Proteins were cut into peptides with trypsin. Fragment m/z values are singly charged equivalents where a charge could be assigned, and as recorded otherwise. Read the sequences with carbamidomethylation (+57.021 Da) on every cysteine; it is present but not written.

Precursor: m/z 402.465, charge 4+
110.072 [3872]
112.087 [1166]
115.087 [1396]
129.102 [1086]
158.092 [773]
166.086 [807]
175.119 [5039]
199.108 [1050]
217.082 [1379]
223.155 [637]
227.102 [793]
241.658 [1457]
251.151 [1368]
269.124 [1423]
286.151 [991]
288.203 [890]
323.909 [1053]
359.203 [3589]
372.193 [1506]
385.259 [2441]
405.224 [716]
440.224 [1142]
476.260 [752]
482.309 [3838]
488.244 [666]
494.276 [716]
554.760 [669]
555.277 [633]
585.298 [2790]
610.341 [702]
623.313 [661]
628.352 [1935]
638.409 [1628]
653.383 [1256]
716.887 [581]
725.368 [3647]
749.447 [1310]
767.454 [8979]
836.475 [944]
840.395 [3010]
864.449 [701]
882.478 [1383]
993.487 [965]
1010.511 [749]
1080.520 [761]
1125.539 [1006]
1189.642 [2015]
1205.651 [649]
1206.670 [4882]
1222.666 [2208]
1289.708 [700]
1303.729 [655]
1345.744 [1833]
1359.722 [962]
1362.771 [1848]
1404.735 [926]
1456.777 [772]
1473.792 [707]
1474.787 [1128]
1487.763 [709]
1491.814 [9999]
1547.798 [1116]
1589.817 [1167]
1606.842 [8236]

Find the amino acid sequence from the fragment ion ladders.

The precursor appears at m/z 402.465 with charge 4+; its neutral mass is 1605.831 Da.

Reading from the C-terminal end, the y series starts at water plus a proton (19.018):
y1 175.119: +156.101 = R
y2 288.203: +113.084 = L/I
y3 385.259: +97.056 = P
y4 482.309: +97.050 = P
y5 638.409: +156.100 = R
y6 767.454: +129.045 = E
y7 882.478: +115.024 = D
y(n) 1206.670: +324.192 = a gap (residues unknown)
y(n) 1362.771: +156.101 = R
y(n) 1491.814: +129.043 = E
Whole peptide (MH+) minus the last y ion: 115.02 = D

b series, N-terminal residue first, counted from a proton (1.007):
b(n) 725.368: +724.361 = a gap (residues unknown)
b(n) 840.395: +115.027 = D
b(n) 1125.539: +285.144 = a gap, perhaps E + R, or V + W

Together the steps give DER[gap 324.192]DERPPLR, with each open stretch written as its mass. Mass does not tell L from I, so L stands for either.

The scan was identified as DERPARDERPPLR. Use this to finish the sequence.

324.192: PAR, 324.191 by calculation
Whole peptide: calculated 1605.834 Da, measured 1605.831.

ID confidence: very high
Explained peaks: 112.087 is Imm-R-NH3, 158.092 is y1-NH3, 175.119 is y1, 217.082 is a2, 241.658 is y4++, 286.151 is internal-ER, 288.203 is y2, 385.259 is y3, 440.224 is internal-PARD, 482.309 is y4, 554.760 is b9-NH3++, 638.409 is y5, 725.368 is b6, 749.447 is y6-H2O, 767.454 is y6, 840.395 is b7, 882.478 is y7, 1125.539 is b9, 1189.642 is y10-NH3, 1206.670 is y10, 1345.744 is y11-NH3, 1362.771 is y11, 1473.792 is y12-H2O, 1474.787 is y12-NH3, 1491.814 is y12, 1606.842 is precursor